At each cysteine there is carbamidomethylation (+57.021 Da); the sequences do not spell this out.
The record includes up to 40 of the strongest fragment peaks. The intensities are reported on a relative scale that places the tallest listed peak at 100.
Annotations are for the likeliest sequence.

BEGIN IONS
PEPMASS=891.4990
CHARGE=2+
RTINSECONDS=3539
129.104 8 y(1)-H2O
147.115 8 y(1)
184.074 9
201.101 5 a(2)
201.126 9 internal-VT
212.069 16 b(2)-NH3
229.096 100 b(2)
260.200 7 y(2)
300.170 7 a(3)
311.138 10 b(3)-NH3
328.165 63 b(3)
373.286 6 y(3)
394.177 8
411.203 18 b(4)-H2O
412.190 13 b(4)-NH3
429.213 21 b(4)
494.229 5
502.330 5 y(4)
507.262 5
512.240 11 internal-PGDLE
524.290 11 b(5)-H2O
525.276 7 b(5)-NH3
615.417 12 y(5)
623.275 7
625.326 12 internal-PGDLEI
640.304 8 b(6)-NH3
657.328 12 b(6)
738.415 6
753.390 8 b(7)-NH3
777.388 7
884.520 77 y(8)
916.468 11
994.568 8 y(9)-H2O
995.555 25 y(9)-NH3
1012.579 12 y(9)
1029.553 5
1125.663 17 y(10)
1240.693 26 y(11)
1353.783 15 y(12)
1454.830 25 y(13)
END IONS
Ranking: {"NNVTLDIQPGDLEILK": "near certain"}
Modified residues: none
Error: +14.8 ppm
Share of listed intensity explained: 90%
Backbone bonds with an ion: 12 of 15
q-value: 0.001
From protein: 6-phospho-beta-glucosidase (RAK27_02795, A0AAW9JQ21)
Species: Carnobacterium maltaromaticum
Order taken from the database: P9-D11

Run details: Sample conditions: material: bacterial cells; medium: meat simulation medium; time: exponential growth phase. The proteins had been digested by trypsin. Tandem mass spectra were obtained on Q Exactive HF-X by means of HCD fragmentation.